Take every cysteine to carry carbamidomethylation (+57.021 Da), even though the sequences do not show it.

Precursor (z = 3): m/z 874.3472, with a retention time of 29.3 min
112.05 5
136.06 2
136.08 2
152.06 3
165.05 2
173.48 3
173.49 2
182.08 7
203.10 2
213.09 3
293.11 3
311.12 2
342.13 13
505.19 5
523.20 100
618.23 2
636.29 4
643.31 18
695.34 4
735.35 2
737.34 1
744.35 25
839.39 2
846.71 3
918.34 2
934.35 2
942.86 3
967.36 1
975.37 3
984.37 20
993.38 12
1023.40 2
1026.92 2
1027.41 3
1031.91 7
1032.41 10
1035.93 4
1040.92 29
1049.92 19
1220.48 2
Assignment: DTSENADGQSDENKDDYTIPDEY, 0.90
Modified residues: none
Intensity explained: 69%
Protein: Matrin-3 (MATR3, P43243)
Specificity: one end was not made by the enzyme
Order taken from the database: D1-A6, D7-Q9, S10-Y17, P20-D21
Fragment ions:
523.20: y4+
1040.92: b19-H2O++
984.37: b18-H2O++
1049.92: b19++
342.13: PDE internal
993.38: b18++
182.08: y1+
505.19: y4-H2O+
636.29: y5+
293.11: y2-H2O+
942.86: b17++
213.09: PD internal
1220.48: b22++
618.23: b6+
934.35: b17-NH3++
136.08: imm. Y
311.12: y2+
918.34: b9+
737.34: y6+

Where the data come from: Sample organism: Homo sapiens. Sample details: strain: SH-SY5Y; material: conditioned culture medium (secretome); genotype: wild type; medium: serum-free RPMI. Enzymatic digestion was performed using trypsin. Data were collected with HCD fragmentation on Orbitrap Fusion.